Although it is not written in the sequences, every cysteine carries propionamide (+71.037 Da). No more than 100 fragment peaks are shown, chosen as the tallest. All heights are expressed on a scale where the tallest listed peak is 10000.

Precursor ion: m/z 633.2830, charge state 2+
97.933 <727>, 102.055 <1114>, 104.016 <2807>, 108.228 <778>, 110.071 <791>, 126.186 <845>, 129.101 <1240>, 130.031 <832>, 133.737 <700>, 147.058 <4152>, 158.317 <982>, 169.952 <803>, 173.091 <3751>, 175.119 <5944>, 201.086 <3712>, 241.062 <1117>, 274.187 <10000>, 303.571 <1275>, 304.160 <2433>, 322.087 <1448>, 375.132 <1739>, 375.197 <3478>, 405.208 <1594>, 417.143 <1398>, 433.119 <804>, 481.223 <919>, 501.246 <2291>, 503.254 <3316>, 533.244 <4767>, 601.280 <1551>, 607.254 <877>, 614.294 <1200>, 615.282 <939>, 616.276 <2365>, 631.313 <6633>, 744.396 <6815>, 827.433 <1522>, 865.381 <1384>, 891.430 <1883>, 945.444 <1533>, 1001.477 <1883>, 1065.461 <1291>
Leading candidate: AECM[+15.9949]LQQAER - 99%
Modifications: oxidation on M4 | Molecular formula: C49H84N16O19S2 | Explained intensity: 58% | Cleavages seen: 8 of 9 | Protein match: Lymphocyte cytosolic protein 1 (LCP1, A0A3Q1LSN0) | Protein positions: 343-352 | Protein's organism: Bos taurus
Assigned peaks: y6 = 744.396; y5 = 631.313; y1 = 175.119; y8^2 = 533.244; a2 = 173.091; b2 = 201.086; y3 = 375.197; y4 = 503.254; y2 = 304.160; y8-64^2 = 501.246; y7 = 891.430; y8-64 = 1001.477; b3 = 375.132; precursor-64^2 = 601.280; y7-64 = 827.433; int. CM[+15.9949] = 322.087; y5-17 = 614.294; imm E = 102.055

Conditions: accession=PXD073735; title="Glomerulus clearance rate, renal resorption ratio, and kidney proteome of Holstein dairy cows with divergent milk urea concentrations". Material from Bos taurus was analysed. Protease for the digest: trypsin. Run on Q Exactive HF.